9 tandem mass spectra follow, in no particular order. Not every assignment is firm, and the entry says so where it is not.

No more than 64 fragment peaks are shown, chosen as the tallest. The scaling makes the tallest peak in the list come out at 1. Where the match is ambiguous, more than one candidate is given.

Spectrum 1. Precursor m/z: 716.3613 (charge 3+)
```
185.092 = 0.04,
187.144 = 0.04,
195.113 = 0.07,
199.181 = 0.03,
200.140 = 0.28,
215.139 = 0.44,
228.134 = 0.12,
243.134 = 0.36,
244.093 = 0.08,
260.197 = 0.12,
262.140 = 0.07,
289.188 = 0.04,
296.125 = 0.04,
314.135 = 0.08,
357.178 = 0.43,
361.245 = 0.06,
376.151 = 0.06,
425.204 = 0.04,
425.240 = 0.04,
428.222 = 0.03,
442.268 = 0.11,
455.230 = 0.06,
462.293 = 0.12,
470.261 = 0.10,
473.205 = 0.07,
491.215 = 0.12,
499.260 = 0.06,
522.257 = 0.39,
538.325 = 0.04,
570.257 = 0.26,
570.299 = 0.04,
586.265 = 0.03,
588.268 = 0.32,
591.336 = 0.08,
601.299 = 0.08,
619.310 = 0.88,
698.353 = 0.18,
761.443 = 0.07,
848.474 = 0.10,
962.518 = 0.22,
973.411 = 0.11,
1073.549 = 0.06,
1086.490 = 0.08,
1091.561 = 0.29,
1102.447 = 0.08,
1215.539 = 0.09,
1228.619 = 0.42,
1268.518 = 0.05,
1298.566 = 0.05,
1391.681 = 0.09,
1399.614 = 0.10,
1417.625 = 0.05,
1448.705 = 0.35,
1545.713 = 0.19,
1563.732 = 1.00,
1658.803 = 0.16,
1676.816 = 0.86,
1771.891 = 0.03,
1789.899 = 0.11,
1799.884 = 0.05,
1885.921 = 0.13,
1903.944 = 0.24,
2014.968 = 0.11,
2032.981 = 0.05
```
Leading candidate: LEDLSRIMDWLDNWGRK, low, 50% / anything else, low, 50%
Assigned peaks:
```
185.092 = 0.04 none,
187.144 = 0.04 none,
195.113 = 0.07 none,
199.181 = 0.03 none,
200.140 = 0.28 none,
215.139 = 0.44 a2,
228.134 = 0.12 none,
243.134 = 0.36 b2,
244.093 = 0.08 none,
260.197 = 0.12 none,
262.140 = 0.07 none,
289.188 = 0.04 none,
296.125 = 0.04 none,
314.135 = 0.08 none,
357.178 = 0.43 none,
361.245 = 0.06 none,
376.151 = 0.06 none,
425.204 = 0.04 none,
425.240 = 0.04 none,
428.222 = 0.03 none,
442.268 = 0.11 none,
455.230 = 0.06 none,
462.293 = 0.12 none,
470.261 = 0.10 none,
473.205 = 0.07 none,
491.215 = 0.12 none,
499.260 = 0.06 none,
522.257 = 0.39 none,
538.325 = 0.04 none,
570.257 = 0.26 none,
570.299 = 0.04 none,
586.265 = 0.03 none,
588.268 = 0.32 none,
591.336 = 0.08 none,
601.299 = 0.08 none,
619.310 = 0.88 none,
698.353 = 0.18 none,
761.443 = 0.07 none,
848.474 = 0.10 none,
962.518 = 0.22 none,
973.411 = 0.11 none,
1073.549 = 0.06 b9,
1086.490 = 0.08 none,
1091.561 = 0.29 none,
1102.447 = 0.08 none,
1215.539 = 0.09 none,
1228.619 = 0.42 none,
1268.518 = 0.05 none,
1298.566 = 0.05 none,
1391.681 = 0.09 none,
1399.614 = 0.10 none,
1417.625 = 0.05 none,
1448.705 = 0.35 none,
1545.713 = 0.19 none,
1563.732 = 1.00 none,
1658.803 = 0.16 y13-H2O,
1676.816 = 0.86 y13,
1771.891 = 0.03 y14-H2O,
1789.899 = 0.11 y14,
1799.884 = 0.05 none,
1885.921 = 0.13 none,
1903.944 = 0.24 none,
2014.968 = 0.11 none,
2032.981 = 0.05 none
```

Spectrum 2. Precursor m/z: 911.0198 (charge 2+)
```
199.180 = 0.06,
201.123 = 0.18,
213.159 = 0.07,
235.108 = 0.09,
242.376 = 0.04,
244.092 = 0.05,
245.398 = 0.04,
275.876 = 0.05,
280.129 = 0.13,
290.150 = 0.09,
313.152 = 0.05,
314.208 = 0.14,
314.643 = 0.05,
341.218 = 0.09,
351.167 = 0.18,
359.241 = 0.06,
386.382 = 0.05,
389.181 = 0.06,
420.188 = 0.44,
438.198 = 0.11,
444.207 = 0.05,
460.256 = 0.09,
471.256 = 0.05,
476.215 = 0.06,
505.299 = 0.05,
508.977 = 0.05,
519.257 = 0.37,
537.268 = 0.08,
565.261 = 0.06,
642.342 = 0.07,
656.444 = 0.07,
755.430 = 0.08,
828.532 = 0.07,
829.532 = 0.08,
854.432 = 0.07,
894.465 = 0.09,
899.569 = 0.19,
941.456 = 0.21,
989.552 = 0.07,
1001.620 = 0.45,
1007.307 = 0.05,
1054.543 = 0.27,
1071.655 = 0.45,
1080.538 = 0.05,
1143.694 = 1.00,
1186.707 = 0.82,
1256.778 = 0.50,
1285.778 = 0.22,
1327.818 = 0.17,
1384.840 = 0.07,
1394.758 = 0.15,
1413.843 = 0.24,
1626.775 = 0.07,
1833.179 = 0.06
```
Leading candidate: TVLINLIISDYASLGTK, high, 90%
Precursor error: -2.5 ppm
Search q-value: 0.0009
Taxon: Saccharomyces cerevisiae
Assigned peaks:
```
199.180 = 0.06 none,
201.123 = 0.18 b2,
213.159 = 0.07 none,
235.108 = 0.09 none,
242.376 = 0.04 none,
244.092 = 0.05 none,
245.398 = 0.04 none,
275.876 = 0.05 none,
280.129 = 0.13 none,
290.150 = 0.09 none,
313.152 = 0.05 none,
314.208 = 0.14 b3,
314.643 = 0.05 none,
341.218 = 0.09 none,
351.167 = 0.18 none,
359.241 = 0.06 none,
386.382 = 0.05 none,
389.181 = 0.06 none,
420.188 = 0.44 none,
438.198 = 0.11 none,
444.207 = 0.05 none,
460.256 = 0.09 none,
471.256 = 0.05 none,
476.215 = 0.06 none,
505.299 = 0.05 y5,
508.977 = 0.05 none,
519.257 = 0.37 y10-NH3++,
537.268 = 0.08 none,
565.261 = 0.06 none,
642.342 = 0.07 none,
656.444 = 0.07 none,
755.430 = 0.08 none,
828.532 = 0.07 none,
829.532 = 0.08 none,
854.432 = 0.07 y8,
894.465 = 0.09 none,
899.569 = 0.19 none,
941.456 = 0.21 y9,
989.552 = 0.07 none,
1001.620 = 0.45 none,
1007.307 = 0.05 none,
1054.543 = 0.27 y10,
1071.655 = 0.45 none,
1080.538 = 0.05 none,
1143.694 = 1.00 none,
1186.707 = 0.82 none,
1256.778 = 0.50 none,
1285.778 = 0.22 none,
1327.818 = 0.17 none,
1384.840 = 0.07 none,
1394.758 = 0.15 y13,
1413.843 = 0.24 none,
1626.775 = 0.07 none,
1833.179 = 0.06 none
```

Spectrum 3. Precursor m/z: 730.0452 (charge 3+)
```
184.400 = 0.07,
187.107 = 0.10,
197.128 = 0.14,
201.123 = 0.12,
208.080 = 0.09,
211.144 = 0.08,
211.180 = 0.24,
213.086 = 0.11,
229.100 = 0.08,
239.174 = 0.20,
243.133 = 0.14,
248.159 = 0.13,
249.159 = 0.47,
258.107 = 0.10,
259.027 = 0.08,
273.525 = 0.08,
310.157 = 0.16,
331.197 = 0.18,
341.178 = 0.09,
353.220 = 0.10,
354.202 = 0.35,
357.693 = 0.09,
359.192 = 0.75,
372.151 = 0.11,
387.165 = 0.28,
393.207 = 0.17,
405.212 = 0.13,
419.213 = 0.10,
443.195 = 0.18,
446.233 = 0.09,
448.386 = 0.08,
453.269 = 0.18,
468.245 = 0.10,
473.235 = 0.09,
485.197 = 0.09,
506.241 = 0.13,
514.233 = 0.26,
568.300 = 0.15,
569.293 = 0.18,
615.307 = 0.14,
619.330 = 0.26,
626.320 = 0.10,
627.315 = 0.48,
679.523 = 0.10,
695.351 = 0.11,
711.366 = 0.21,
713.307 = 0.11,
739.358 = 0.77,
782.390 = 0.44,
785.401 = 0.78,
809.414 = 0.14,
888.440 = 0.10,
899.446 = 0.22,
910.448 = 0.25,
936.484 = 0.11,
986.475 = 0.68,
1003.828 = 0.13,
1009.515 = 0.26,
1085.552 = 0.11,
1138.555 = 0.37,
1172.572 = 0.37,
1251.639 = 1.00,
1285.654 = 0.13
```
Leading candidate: YIPMVDAILSVSNPDEISPK, high, 90%
Precursor error: +0.2 ppm
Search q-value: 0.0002
Taxon: Saccharomyces cerevisiae
Assigned peaks:
```
184.400 = 0.07 none,
187.107 = 0.10 none,
197.128 = 0.14 none,
201.123 = 0.12 none,
208.080 = 0.09 none,
211.144 = 0.08 none,
211.180 = 0.24 none,
213.086 = 0.11 none,
229.100 = 0.08 none,
239.174 = 0.20 none,
243.133 = 0.14 none,
248.159 = 0.13 none,
249.159 = 0.47 a2,
258.107 = 0.10 none,
259.027 = 0.08 none,
273.525 = 0.08 none,
310.157 = 0.16 none,
331.197 = 0.18 y3,
341.178 = 0.09 none,
353.220 = 0.10 none,
354.202 = 0.35 none,
357.693 = 0.09 none,
359.192 = 0.75 none,
372.151 = 0.11 none,
387.165 = 0.28 none,
393.207 = 0.17 y7++,
405.212 = 0.13 none,
419.213 = 0.10 none,
443.195 = 0.18 internal-PMVD,
446.233 = 0.09 none,
448.386 = 0.08 none,
453.269 = 0.18 none,
468.245 = 0.10 none,
473.235 = 0.09 none,
485.197 = 0.09 none,
506.241 = 0.13 none,
514.233 = 0.26 internal-PMVDA,
568.300 = 0.15 none,
569.293 = 0.18 none,
615.307 = 0.14 none,
619.330 = 0.26 none,
626.320 = 0.10 none,
627.315 = 0.48 internal-PMVDAI,
679.523 = 0.10 none,
695.351 = 0.11 none,
711.366 = 0.21 none,
713.307 = 0.11 none,
739.358 = 0.77 none,
782.390 = 0.44 none,
785.401 = 0.78 y7,
809.414 = 0.14 none,
888.440 = 0.10 none,
899.446 = 0.22 y8,
910.448 = 0.25 none,
936.484 = 0.11 none,
986.475 = 0.68 y9,
1003.828 = 0.13 none,
1009.515 = 0.26 none,
1085.552 = 0.11 y10,
1138.555 = 0.37 none,
1172.572 = 0.37 y11,
1251.639 = 1.00 none,
1285.654 = 0.13 y12
```

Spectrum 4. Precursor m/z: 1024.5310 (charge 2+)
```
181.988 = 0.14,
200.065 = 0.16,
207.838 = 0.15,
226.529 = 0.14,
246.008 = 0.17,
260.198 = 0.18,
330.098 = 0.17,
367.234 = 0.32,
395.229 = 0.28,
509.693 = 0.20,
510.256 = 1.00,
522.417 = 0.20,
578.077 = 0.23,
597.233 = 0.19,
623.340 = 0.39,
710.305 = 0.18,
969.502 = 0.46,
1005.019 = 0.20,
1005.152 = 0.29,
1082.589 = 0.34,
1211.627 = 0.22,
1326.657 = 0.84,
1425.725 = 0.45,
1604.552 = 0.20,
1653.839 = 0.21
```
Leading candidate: (pyro)-QGLIDLVDEIGSHDAEILK, high, 90%
Precursor error: +0.0 ppm
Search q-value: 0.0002
Taxon: Saccharomyces cerevisiae
Assigned peaks:
```
181.988 = 0.14 none,
200.065 = 0.16 none,
207.838 = 0.15 none,
226.529 = 0.14 none,
246.008 = 0.17 none,
260.198 = 0.18 y2,
330.098 = 0.17 none,
367.234 = 0.32 a4,
395.229 = 0.28 b4,
509.693 = 0.20 none,
510.256 = 1.00 b5,
522.417 = 0.20 none,
578.077 = 0.23 none,
597.233 = 0.19 none,
623.340 = 0.39 b6,
710.305 = 0.18 none,
969.502 = 0.46 y9,
1005.019 = 0.20 none,
1005.152 = 0.29 none,
1082.589 = 0.34 y10,
1211.627 = 0.22 y11,
1326.657 = 0.84 y12,
1425.725 = 0.45 y13,
1604.552 = 0.20 none,
1653.839 = 0.21 y15
```

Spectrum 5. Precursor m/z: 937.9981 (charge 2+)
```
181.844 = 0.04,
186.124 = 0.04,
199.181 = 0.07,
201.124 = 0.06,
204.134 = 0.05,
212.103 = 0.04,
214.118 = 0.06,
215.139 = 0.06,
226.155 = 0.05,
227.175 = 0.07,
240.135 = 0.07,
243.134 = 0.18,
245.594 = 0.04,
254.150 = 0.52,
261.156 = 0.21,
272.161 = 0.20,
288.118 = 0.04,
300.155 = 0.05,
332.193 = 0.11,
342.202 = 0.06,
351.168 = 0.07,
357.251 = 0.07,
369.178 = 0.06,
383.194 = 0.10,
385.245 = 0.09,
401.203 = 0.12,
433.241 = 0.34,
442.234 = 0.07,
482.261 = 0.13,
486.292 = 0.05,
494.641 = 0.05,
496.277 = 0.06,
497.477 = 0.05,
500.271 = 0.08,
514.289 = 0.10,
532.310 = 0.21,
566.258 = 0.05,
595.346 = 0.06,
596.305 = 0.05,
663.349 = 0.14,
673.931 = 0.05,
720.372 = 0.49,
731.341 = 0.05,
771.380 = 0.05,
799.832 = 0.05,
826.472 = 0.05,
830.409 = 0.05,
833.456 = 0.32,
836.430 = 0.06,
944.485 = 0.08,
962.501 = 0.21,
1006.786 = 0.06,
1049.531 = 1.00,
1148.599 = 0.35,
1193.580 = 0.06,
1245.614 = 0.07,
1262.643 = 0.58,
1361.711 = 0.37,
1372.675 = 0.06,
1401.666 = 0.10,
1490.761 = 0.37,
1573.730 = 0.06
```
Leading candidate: GTIIEVNVSELGMVTAGGK, very high, 99%
Precursor error: -0.1 ppm
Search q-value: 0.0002
Taxon: Saccharomyces cerevisiae
Assigned peaks:
```
181.844 = 0.04 none,
186.124 = 0.04 y2-H2O,
199.181 = 0.07 internal-II-CO,
201.124 = 0.06 internal-VT,
204.134 = 0.05 y2,
212.103 = 0.04 none,
214.118 = 0.06 internal-VN,
215.139 = 0.06 internal-TI,
226.155 = 0.05 none,
227.175 = 0.07 internal-II,
240.135 = 0.07 none,
243.134 = 0.18 internal-IE,
245.594 = 0.04 none,
254.150 = 0.52 b3-H2O,
261.156 = 0.21 y3,
272.161 = 0.20 b3,
288.118 = 0.04 none,
300.155 = 0.05 internal-ELG,
332.193 = 0.11 y4,
342.202 = 0.06 internal-IEV,
351.168 = 0.07 none,
357.251 = 0.07 a4,
369.178 = 0.06 none,
383.194 = 0.10 none,
385.245 = 0.09 b4,
401.203 = 0.12 none,
433.241 = 0.34 y5,
442.234 = 0.07 internal-EVNV,
482.261 = 0.13 none,
486.292 = 0.05 a5,
494.641 = 0.05 none,
496.277 = 0.06 b5-H2O,
497.477 = 0.05 none,
500.271 = 0.08 none,
514.289 = 0.10 b5,
532.310 = 0.21 y6,
566.258 = 0.05 none,
595.346 = 0.06 b6-H2O,
596.305 = 0.05 none,
663.349 = 0.14 y7,
673.931 = 0.05 none,
720.372 = 0.49 y8,
731.341 = 0.05 none,
771.380 = 0.05 none,
799.832 = 0.05 none,
826.472 = 0.05 b8,
830.409 = 0.05 none,
833.456 = 0.32 y9,
836.430 = 0.06 none,
944.485 = 0.08 y10-H2O,
962.501 = 0.21 y10,
1006.786 = 0.06 none,
1049.531 = 1.00 y11,
1148.599 = 0.35 y12,
1193.580 = 0.06 none,
1245.614 = 0.07 y13-NH3,
1262.643 = 0.58 y13,
1361.711 = 0.37 y14,
1372.675 = 0.06 none,
1401.666 = 0.10 none,
1490.761 = 0.37 y15,
1573.730 = 0.06 none
```

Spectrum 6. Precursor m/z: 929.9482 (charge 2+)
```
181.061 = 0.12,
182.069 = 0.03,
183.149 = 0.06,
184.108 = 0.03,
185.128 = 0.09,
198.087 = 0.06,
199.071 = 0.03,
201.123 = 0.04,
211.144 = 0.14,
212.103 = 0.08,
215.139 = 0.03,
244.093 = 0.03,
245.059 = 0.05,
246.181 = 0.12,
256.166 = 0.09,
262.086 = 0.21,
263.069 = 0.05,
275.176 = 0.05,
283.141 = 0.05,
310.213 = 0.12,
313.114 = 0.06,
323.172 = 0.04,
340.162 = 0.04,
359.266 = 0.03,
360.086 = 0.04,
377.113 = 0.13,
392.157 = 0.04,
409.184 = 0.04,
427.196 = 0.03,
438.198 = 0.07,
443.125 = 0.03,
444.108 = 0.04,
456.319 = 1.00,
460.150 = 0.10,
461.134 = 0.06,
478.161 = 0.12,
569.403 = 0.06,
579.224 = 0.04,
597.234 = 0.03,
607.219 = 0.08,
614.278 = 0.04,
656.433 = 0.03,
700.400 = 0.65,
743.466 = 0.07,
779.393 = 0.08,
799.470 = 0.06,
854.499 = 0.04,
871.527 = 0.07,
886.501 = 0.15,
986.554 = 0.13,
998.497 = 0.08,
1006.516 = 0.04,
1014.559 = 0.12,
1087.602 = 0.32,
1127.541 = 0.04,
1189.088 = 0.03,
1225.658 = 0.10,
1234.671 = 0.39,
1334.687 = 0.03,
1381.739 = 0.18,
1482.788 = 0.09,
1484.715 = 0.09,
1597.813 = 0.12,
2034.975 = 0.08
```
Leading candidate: NM(ox)DTFFTDQSSIPLVK, very high, 99%
Precursor error: -0.0 ppm
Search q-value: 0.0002
Taxon: Saccharomyces cerevisiae
Assigned peaks:
```
181.061 = 0.12 none,
182.069 = 0.03 none,
183.149 = 0.06 internal-IP-CO,
184.108 = 0.03 none,
185.128 = 0.09 none,
198.087 = 0.06 b2-CH4SO,
199.071 = 0.03 none,
201.123 = 0.04 internal-SI,
211.144 = 0.14 internal-IP,
212.103 = 0.08 none,
215.139 = 0.03 none,
244.093 = 0.03 internal-DQ,
245.059 = 0.05 b2-NH3,
246.181 = 0.12 y2,
256.166 = 0.09 none,
262.086 = 0.21 b2,
263.069 = 0.05 internal-M(ox)D,
275.176 = 0.05 none,
283.141 = 0.05 none,
310.213 = 0.12 internal-PLV,
313.114 = 0.06 b3-CH4SO,
323.172 = 0.04 none,
340.162 = 0.04 none,
359.266 = 0.03 y3,
360.086 = 0.04 b3-NH3,
377.113 = 0.13 b3,
392.157 = 0.04 none,
409.184 = 0.04 none,
427.196 = 0.03 none,
438.198 = 0.07 none,
443.125 = 0.03 none,
444.108 = 0.04 none,
456.319 = 1.00 y4,
460.150 = 0.10 b4-H2O,
461.134 = 0.06 b4-NH3,
478.161 = 0.12 b4,
569.403 = 0.06 y5,
579.224 = 0.04 none,
597.234 = 0.03 none,
607.219 = 0.08 b5-H2O,
614.278 = 0.04 none,
656.433 = 0.03 y6,
700.400 = 0.65 none,
743.466 = 0.07 y7,
779.393 = 0.08 none,
799.470 = 0.06 none,
854.499 = 0.04 y8-NH3,
871.527 = 0.07 y8,
886.501 = 0.15 none,
986.554 = 0.13 y9,
998.497 = 0.08 none,
1006.516 = 0.04 none,
1014.559 = 0.12 none,
1087.602 = 0.32 y10,
1127.541 = 0.04 none,
1189.088 = 0.03 none,
1225.658 = 0.10 none,
1234.671 = 0.39 y11,
1334.687 = 0.03 none,
1381.739 = 0.18 y12,
1482.788 = 0.09 y13,
1484.715 = 0.09 none,
1597.813 = 0.12 y14,
2034.975 = 0.08 none
```

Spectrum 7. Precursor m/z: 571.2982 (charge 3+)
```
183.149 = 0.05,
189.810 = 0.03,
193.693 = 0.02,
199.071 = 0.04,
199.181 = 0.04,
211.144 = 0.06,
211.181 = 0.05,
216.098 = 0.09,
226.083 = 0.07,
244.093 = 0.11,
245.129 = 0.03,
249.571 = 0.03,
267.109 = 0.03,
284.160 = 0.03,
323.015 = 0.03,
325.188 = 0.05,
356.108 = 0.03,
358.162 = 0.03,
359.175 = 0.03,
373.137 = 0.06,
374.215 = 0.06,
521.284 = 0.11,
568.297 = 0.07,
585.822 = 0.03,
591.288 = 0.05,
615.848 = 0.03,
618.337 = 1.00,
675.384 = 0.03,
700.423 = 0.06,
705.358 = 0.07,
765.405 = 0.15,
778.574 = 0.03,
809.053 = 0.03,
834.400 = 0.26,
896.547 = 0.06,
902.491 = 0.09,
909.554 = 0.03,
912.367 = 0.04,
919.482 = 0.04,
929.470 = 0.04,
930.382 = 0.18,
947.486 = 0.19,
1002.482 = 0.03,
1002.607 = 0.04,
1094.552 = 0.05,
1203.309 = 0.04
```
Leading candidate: EHPLIDELFPFQAR, very high, 99%
Precursor error: -0.1 ppm
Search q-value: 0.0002
Taxon: Saccharomyces cerevisiae
Assigned peaks:
```
183.149 = 0.05 internal-PL-CO,
189.810 = 0.03 none,
193.693 = 0.02 none,
199.071 = 0.04 none,
199.181 = 0.04 none,
211.144 = 0.06 internal-PL,
211.181 = 0.05 none,
216.098 = 0.09 none,
226.083 = 0.07 none,
244.093 = 0.11 none,
245.129 = 0.03 internal-FP,
249.571 = 0.03 none,
267.109 = 0.03 b2,
284.160 = 0.03 none,
323.015 = 0.03 none,
325.188 = 0.05 none,
356.108 = 0.03 none,
358.162 = 0.03 internal-IDE,
359.175 = 0.03 none,
373.137 = 0.06 none,
374.215 = 0.06 y3,
521.284 = 0.11 y4,
568.297 = 0.07 internal-PLIDE,
585.822 = 0.03 none,
591.288 = 0.05 none,
615.848 = 0.03 none,
618.337 = 1.00 y5,
675.384 = 0.03 none,
700.423 = 0.06 none,
705.358 = 0.07 b6,
765.405 = 0.15 y6,
778.574 = 0.03 none,
809.053 = 0.03 none,
834.400 = 0.26 b7,
896.547 = 0.06 none,
902.491 = 0.09 none,
909.554 = 0.03 none,
912.367 = 0.04 none,
919.482 = 0.04 none,
929.470 = 0.04 b8-H2O,
930.382 = 0.18 none,
947.486 = 0.19 b8,
1002.482 = 0.03 none,
1002.607 = 0.04 none,
1094.552 = 0.05 b9,
1203.309 = 0.04 none
```

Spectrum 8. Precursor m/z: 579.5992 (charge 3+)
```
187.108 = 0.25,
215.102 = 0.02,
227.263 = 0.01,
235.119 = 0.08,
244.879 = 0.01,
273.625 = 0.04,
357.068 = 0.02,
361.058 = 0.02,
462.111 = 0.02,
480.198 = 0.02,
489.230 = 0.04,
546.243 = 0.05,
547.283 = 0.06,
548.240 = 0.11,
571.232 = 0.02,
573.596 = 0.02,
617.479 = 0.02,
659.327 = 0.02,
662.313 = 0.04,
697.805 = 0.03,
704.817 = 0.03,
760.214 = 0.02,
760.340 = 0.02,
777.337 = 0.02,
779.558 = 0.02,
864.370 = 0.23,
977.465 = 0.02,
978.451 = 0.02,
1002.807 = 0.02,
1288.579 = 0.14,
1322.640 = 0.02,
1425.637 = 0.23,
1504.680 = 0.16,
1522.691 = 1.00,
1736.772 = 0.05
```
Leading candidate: DVPHSSHISDDERDK, very high, 99%
Precursor error: -0.2 ppm
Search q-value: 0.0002
Taxon: Saccharomyces cerevisiae
Assigned peaks:
```
187.108 = 0.25 a2,
215.102 = 0.02 b2,
227.263 = 0.01 none,
235.119 = 0.08 internal-PH,
244.879 = 0.01 none,
273.625 = 0.04 none,
357.068 = 0.02 none,
361.058 = 0.02 none,
462.111 = 0.02 none,
480.198 = 0.02 none,
489.230 = 0.04 y8++,
546.243 = 0.05 internal-PHSSH,
547.283 = 0.06 y4,
548.240 = 0.11 none,
571.232 = 0.02 none,
573.596 = 0.02 precursor-H2O+++,
617.479 = 0.02 none,
659.327 = 0.02 internal-PHSSHI,
662.313 = 0.04 y5,
697.805 = 0.03 none,
704.817 = 0.03 none,
760.214 = 0.02 none,
760.340 = 0.02 b7,
777.337 = 0.02 y6,
779.558 = 0.02 none,
864.370 = 0.23 y7,
977.465 = 0.02 none,
978.451 = 0.02 none,
1002.807 = 0.02 none,
1288.579 = 0.14 y11,
1322.640 = 0.02 none,
1425.637 = 0.23 y12,
1504.680 = 0.16 y13-H2O,
1522.691 = 1.00 y13,
1736.772 = 0.05 none
```

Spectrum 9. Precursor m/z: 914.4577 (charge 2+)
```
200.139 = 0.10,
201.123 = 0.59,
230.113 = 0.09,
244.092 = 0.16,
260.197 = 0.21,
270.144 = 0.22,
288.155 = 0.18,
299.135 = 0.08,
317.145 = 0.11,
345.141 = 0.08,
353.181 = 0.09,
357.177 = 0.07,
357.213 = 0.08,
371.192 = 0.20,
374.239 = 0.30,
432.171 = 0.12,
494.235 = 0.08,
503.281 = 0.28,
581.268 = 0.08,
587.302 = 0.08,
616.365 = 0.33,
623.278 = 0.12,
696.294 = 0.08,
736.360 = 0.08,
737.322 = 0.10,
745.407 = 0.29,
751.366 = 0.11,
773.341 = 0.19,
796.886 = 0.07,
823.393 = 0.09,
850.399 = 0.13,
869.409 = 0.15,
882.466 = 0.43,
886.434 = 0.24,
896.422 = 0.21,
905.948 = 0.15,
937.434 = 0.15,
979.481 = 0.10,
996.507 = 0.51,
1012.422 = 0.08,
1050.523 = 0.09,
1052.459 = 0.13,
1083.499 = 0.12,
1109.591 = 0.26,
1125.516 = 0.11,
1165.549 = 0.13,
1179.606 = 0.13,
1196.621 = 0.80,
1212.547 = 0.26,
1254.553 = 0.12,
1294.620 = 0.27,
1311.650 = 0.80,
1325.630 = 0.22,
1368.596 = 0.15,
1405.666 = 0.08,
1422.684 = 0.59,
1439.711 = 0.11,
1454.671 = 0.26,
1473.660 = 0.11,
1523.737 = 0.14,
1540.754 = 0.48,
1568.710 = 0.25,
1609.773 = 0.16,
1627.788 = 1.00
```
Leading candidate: SLSTQDSLNHELENLK, very high, 99%
Precursor error: -0.1 ppm
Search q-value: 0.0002
Taxon: Saccharomyces cerevisiae
Assigned peaks:
```
200.139 = 0.10 none,
201.123 = 0.59 b2,
230.113 = 0.09 internal-TQ,
244.092 = 0.16 internal-QD,
260.197 = 0.21 y2,
270.144 = 0.22 b3-H2O,
288.155 = 0.18 b3,
299.135 = 0.08 internal-STQ-H2O,
317.145 = 0.11 internal-STQ,
345.141 = 0.08 internal-TQD,
353.181 = 0.09 none,
357.177 = 0.07 internal-LEN,
357.213 = 0.08 y3-NH3,
371.192 = 0.20 b4-H2O,
374.239 = 0.30 y3,
432.171 = 0.12 internal-STQD,
494.235 = 0.08 internal-LNHE,
503.281 = 0.28 y4,
581.268 = 0.08 none,
587.302 = 0.08 none,
616.365 = 0.33 y5,
623.278 = 0.12 none,
696.294 = 0.08 none,
736.360 = 0.08 none,
737.322 = 0.10 none,
745.407 = 0.29 y6,
751.366 = 0.11 none,
773.341 = 0.19 none,
796.886 = 0.07 none,
823.393 = 0.09 none,
850.399 = 0.13 none,
869.409 = 0.15 none,
882.466 = 0.43 y7,
886.434 = 0.24 none,
896.422 = 0.21 none,
905.948 = 0.15 precursor-NH3++,
937.434 = 0.15 none,
979.481 = 0.10 y8-NH3,
996.507 = 0.51 y8,
1012.422 = 0.08 none,
1050.523 = 0.09 none,
1052.459 = 0.13 none,
1083.499 = 0.12 b10,
1109.591 = 0.26 y9,
1125.516 = 0.11 none,
1165.549 = 0.13 none,
1179.606 = 0.13 y10-NH3,
1196.621 = 0.80 y10,
1212.547 = 0.26 b11,
1254.553 = 0.12 none,
1294.620 = 0.27 y11-NH3,
1311.650 = 0.80 y11,
1325.630 = 0.22 b12,
1368.596 = 0.15 none,
1405.666 = 0.08 none,
1422.684 = 0.59 y12-NH3,
1439.711 = 0.11 y12,
1454.671 = 0.26 b13,
1473.660 = 0.11 none,
1523.737 = 0.14 y13-NH3,
1540.754 = 0.48 y13,
1568.710 = 0.25 b14,
1609.773 = 0.16 y14-H2O,
1627.788 = 1.00 y14
```

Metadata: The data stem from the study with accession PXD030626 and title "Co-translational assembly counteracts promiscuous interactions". Organism of origin: Saccharomyces cerevisiae. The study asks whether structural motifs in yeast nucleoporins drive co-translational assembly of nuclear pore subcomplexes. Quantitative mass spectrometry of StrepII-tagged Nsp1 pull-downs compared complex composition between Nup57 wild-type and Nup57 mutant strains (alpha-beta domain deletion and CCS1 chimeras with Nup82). Proteins were cut into peptides with trypsin. The experiment used Orbitrap Fusion Lumos as its mass spectrometer. Charge deconvolution was applied to those fragments whose charge was readable.